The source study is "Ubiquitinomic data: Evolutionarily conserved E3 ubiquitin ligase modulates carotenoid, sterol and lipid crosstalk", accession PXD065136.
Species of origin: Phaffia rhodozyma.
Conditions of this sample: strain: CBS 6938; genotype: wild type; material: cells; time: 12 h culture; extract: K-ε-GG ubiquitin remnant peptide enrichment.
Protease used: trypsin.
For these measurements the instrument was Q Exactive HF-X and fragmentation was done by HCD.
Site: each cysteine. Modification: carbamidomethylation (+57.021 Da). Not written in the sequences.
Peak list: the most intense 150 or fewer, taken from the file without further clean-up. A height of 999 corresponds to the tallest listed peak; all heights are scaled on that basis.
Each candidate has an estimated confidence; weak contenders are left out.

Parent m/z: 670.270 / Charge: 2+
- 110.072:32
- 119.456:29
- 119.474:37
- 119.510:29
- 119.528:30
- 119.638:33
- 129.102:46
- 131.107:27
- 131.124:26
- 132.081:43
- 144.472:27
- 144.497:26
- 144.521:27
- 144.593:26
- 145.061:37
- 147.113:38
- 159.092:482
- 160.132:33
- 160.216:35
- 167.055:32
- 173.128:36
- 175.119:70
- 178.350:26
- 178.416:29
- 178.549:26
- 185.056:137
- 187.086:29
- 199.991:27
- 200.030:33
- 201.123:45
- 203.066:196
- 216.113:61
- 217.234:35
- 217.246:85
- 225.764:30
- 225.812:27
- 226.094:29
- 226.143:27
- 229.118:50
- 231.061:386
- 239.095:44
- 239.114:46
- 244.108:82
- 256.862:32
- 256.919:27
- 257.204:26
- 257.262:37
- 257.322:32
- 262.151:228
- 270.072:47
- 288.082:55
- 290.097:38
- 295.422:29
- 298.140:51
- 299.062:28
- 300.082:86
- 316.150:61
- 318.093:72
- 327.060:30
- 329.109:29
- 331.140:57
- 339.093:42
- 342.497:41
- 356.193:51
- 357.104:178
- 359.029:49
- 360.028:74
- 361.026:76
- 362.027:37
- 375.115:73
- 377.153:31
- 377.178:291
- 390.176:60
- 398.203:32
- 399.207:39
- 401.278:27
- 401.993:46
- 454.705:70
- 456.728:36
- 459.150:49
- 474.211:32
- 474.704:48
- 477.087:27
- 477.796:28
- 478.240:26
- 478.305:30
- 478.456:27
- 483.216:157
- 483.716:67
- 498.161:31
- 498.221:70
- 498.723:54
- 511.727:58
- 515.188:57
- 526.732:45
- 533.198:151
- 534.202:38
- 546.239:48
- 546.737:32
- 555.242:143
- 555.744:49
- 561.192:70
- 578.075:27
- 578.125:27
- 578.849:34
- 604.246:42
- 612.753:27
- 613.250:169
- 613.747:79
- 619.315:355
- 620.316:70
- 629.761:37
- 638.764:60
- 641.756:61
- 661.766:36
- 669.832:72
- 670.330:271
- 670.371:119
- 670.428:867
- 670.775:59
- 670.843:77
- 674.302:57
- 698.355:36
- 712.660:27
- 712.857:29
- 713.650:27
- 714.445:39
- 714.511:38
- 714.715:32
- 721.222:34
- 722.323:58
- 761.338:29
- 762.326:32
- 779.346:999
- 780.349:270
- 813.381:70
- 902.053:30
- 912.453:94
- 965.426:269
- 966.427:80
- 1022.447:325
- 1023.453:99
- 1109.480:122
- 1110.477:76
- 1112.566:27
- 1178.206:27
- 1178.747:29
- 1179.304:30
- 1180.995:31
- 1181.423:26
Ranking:
1) DDSGWCK[+114.0429]DRS (confidence 0.99)
Molecular formula: C52H78N18O22S
Monoisotopic mass: 1338.5259 Da
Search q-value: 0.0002
Protein match: Tetraspanin/Peripherin (A0A0F7SK86)
Residues the ladder does not order: R9-S10
Matched peaks: {"145.061": "SG internal", "159.092": "Imm-W", "203.066": "a2", "216.113": "GW-CO internal", "231.061": "b2", "244.108": "GW internal", "262.151": "y2", "290.097": "a3", "300.082": "b3-H2O", "318.093": "b3", "331.140": "SGW internal", "357.104": "b4-H2O", "375.115": "b4", "377.178": "y3", "390.176": "y5^2+", "474.211": "y6-H2O^2+", "474.704": "y6-NH3^2+", "483.216": "y6^2+", "483.716": "y6^2+ isotope", "511.727": "y7^2+", "533.198": "a5", "534.202": "a5 isotope", "546.239": "y8-H2O^2+", "546.737": "y8-H2O^2+ isotope", "555.242": "y8^2+", "555.744": "y8^2+ isotope", "561.192": "b5", "604.246": "y9-NH3^2+", "612.753": "y9^2+", "619.315": "y4", "620.316": "y4 isotope", "674.302": "CK[+114.0429]DR internal", "721.222": "b6", "761.338": "y5-H2O", "762.326": "y5-NH3", "779.346": "y5", "780.349": "y5 isotope", "965.426": "y6", "966.427": "y6 isotope", "1022.447": "y7", "1023.453": "y7 isotope", "1109.480": "y8", "1110.477": "y8 isotope"}